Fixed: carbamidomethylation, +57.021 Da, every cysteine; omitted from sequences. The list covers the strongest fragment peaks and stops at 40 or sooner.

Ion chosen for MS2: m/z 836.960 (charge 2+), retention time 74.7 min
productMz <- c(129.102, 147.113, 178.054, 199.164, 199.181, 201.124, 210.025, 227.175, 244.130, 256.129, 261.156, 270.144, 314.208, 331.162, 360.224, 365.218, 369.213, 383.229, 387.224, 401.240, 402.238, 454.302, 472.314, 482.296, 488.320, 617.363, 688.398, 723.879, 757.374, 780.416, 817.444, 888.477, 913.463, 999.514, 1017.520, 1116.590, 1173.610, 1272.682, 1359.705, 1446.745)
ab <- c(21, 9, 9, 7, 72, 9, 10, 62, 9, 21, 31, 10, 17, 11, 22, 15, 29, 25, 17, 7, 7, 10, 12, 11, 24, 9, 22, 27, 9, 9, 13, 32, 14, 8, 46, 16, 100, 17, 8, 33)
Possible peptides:
#1 ILSSVGVEAEAEKVNK, 0.99
Modifications: none | Formula: C72H125N19O26 | Share of listed intensity explained: 82% | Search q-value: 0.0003 | Species: Chlamydomonas reinhardtii
Matched peaks: 147.113 -> y1; 261.156 -> y2; 360.224 -> y3; 488.320 -> y4; 617.363 -> y5; 688.398 -> y6; 817.444 -> y7; 888.477 -> y8; 1017.520 -> y9; 1116.590 -> y10; 1173.610 -> y11; 1272.682 -> y12; 1359.705 -> y13; 1446.745 -> y14; 723.879 -> y14++; 780.416 -> y15++; 227.175 -> b2; 314.208 -> b3; 401.240 -> b4; 129.102 -> y1-H2O; 244.130 -> y2-NH3; 999.514 -> y9-H2O; 383.229 -> b4-H2O; 482.296 -> b5-H2O; 199.181 -> a2; 201.124 -> internal LS; 331.162 -> internal SSVG; 387.224 -> internal LSSV

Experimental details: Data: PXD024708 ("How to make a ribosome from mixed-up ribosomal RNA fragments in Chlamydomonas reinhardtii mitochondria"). Organism: Chlamydomonas reinhardtii. Peptides were produced with trypsin as the protease. Instrument used: Q Exactive.